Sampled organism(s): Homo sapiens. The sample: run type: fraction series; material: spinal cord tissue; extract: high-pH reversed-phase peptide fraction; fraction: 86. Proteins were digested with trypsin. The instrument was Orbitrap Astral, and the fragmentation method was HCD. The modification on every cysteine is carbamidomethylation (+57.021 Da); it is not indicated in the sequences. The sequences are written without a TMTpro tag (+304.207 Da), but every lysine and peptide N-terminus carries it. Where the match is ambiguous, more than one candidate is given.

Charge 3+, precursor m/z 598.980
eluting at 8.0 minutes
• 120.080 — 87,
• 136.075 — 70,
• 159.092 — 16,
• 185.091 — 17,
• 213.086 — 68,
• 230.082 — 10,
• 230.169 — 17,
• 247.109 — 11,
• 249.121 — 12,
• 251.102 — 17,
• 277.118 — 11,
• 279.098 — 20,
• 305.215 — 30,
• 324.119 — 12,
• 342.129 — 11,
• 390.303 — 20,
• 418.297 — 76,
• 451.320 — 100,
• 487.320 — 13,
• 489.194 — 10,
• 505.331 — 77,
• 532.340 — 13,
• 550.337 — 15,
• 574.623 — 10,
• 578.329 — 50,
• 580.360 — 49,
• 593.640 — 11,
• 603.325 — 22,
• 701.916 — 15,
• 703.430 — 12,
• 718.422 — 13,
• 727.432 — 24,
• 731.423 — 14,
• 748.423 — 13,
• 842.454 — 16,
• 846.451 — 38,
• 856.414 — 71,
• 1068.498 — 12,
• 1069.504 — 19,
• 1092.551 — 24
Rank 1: LCYDPDFEK - almost certain, 99%
Mods: only the fixed ones
Monoisotopic mass: 1793.9155 Da
Explained intensity: 68%
Residues whose order the peaks leave open: Y3-D4
Annotated peaks: 120.080 Imm-F | 136.075 Imm-Y | 185.091 int DP-CO | 213.086 int DP | 249.121 int FE-CO | 251.102 int YD-CO | 277.118 int FE | 279.098 int YD | 305.215 whole tag | 390.303 a1 | 418.297 b1 | 451.320 y1 | 489.194 int PDFE | 550.337 a2 | 578.329 b2 | 580.360 y2 | 727.432 y3 | 842.454 y4 | 856.414 b4 | 1068.498 b6